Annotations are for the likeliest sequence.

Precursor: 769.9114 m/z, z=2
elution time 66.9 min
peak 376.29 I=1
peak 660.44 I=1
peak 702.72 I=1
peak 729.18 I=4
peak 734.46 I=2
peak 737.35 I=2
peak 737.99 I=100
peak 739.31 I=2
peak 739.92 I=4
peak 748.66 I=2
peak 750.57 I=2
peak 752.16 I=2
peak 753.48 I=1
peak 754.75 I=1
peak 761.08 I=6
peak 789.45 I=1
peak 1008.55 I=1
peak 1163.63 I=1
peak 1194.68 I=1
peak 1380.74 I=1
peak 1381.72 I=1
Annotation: 376.29 -> y_1; 660.44 -> b_4; 789.45 -> b_5; 1163.63 -> b_8; 761.08 -> precursor-H2O^2+
Putative peptide: [+229.1629]-DSVEENM[+15.9949]LK[+229.1629]
Match probability: 0.90
PTMs: a TMT 6/10/11-plex tag on the N-terminus, oxidation on M7 and a TMT 6/10/11-plex tag on K9 | Elemental formula: C59[13C]8H113N13[15N]2O23S | Intensity explained: 8% | Backbone bonds with an ion: 3 of 8 | From protein: Helicase-like transcription factor (HLTF, Q14527) | Residues: 964-972 | Observed mass: 1537.808 Da

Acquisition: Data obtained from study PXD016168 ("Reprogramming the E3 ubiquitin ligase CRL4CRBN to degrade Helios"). Organism of origin: Homo sapiens. The sample: run type: fraction series; strain: Jurkat; material: cells; health: T-cell acute lymphoblastic leukemia cell line; time: 4 hours; tmt channels: vehicle (DMSO) x3, ALV1 1 µM, ALV2 1 µM; fraction: 8. Peptides were generated by digestion with trypsin. How were the spectra acquired? On Orbitrap Fusion Lumos, using CID. Low-resolution MS/MS; allow 0.5 m/z on fragment masses.